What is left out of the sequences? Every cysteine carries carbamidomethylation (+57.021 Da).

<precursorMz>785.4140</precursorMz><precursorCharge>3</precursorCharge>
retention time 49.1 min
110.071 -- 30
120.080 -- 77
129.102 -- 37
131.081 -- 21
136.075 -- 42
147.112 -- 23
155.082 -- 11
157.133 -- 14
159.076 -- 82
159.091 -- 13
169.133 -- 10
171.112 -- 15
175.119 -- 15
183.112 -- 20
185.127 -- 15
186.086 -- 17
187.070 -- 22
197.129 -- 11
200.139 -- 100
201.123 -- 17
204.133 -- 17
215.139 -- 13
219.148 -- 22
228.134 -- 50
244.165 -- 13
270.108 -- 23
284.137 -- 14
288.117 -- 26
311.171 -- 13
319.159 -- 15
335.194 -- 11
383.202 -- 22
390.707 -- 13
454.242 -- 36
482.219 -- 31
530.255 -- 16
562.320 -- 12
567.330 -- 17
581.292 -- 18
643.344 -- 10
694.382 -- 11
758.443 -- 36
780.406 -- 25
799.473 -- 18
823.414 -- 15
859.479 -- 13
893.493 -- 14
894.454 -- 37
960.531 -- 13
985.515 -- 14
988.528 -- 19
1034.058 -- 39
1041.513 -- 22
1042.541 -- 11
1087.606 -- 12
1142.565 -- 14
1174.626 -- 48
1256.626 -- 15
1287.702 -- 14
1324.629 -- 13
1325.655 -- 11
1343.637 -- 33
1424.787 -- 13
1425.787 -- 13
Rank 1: TGEPGDLFLHISVETPVNLSTK (confidence 0.99)
Chemical formula: C105H168N26O35
Theoretical neutral mass: 2353.2165 Da
Precursor mass error: +1.5 ppm
Bonds covered: 13 of 21
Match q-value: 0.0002
Measured neutral mass: 2353.220 Da
Ion assignments:
110.071 → immonium H
120.080 → immonium F
129.102 → y1-H2O
131.081 → a2
147.112 → y1
159.076 → b2
159.091 → y3-H2O(2+)
270.108 → b3-H2O
288.117 → b3
311.171 → PVN internal
335.194 → y3
530.255 → PGDLF internal
562.320 → y5
643.344 → PGDLFL internal
758.443 → y7
859.479 → y8
985.515 → y18(2+)
988.528 → y9
1034.058 → y19(2+)
1087.606 → y10
1174.626 → y11
1287.702 → y12
1424.787 → y13
1425.787 → y13 M+1

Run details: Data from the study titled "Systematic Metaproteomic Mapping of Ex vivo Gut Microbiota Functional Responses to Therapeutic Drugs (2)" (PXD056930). Sample conditions: organism: human gut metagenome; material: feces (ex vivo cultured gut microbiota). Peptides were generated by digestion with trypsin. Fragment spectra were generated by HCD and measured on Orbitrap Exploris 480.